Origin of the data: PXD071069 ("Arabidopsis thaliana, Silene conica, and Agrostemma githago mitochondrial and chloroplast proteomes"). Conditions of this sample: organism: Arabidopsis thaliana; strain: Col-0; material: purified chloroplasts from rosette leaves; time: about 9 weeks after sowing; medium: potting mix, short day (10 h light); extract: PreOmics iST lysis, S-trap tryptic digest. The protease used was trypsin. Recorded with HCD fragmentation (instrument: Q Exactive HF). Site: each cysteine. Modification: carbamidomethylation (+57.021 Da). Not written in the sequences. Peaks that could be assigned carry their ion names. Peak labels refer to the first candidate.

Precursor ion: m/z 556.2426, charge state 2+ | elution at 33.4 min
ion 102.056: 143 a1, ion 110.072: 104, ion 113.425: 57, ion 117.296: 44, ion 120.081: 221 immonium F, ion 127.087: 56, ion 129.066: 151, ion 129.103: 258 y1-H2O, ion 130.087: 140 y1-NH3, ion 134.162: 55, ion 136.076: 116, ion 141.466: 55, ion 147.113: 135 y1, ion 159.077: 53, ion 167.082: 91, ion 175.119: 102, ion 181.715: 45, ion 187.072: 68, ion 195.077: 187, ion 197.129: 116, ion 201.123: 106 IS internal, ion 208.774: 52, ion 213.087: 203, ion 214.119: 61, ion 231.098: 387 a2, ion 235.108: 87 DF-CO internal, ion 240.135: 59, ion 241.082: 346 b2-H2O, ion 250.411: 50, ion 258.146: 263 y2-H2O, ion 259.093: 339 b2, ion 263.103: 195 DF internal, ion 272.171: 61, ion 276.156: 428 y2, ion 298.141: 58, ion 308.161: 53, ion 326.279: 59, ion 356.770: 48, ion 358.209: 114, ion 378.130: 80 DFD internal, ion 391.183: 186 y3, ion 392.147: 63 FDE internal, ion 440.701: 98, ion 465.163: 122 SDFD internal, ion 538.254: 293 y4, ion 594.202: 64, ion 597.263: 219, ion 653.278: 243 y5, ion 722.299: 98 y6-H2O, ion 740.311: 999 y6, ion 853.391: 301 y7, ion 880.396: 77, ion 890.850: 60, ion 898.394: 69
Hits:
1. EEISDFDEK, secure
PTMs: none | Calculated monoisotopic mass: 1110.4717 Da | Precursor mass error: -0.9 ppm | Share of listed intensity explained: 67% | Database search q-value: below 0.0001 | Precursor neutral mass: 1110.471 Da | Residues the ladder does not order: none